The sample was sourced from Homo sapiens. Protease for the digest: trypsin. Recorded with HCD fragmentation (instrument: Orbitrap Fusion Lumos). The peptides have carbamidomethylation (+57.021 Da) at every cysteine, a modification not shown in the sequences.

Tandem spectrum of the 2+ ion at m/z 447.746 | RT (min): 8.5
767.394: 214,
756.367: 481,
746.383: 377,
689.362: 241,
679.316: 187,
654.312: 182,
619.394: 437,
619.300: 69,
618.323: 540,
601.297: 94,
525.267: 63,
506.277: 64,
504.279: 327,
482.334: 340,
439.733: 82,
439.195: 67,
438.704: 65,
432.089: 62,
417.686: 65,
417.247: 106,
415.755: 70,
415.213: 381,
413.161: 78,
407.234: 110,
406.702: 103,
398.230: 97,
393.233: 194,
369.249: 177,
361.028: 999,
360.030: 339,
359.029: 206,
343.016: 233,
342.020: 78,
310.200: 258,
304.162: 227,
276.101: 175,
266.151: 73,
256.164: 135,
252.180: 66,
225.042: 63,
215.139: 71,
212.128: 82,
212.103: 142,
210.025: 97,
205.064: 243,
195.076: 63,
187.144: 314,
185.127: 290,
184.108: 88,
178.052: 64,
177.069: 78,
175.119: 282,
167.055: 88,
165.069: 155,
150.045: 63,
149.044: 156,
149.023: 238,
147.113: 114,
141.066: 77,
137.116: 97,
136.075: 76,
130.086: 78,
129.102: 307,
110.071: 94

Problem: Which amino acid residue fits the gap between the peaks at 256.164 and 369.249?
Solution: That is a gap of 113.085, so it matches leucine or isoleucine (L/I) (residue mass 113.084).

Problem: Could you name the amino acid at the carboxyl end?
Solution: Arginine, symbol R.

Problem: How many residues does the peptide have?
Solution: Length: 7 residues.

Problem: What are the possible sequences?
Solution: M[+15.9949]QHLIAR[+10.0083]
P(correct): 99%

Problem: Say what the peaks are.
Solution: 110.071 = imm(H), 185.127 = y1, 212.103 = b2-64, 256.164 = y2, 276.101 = b2, 310.200 = y5(2+), 369.249 = y3, 413.161 = b3, 482.334 = y4, 619.394 = y5

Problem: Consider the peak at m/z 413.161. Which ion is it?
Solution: The ion at m/z 413.161 is b3, corresponding to the first 3 residues (MQH), charge 1+.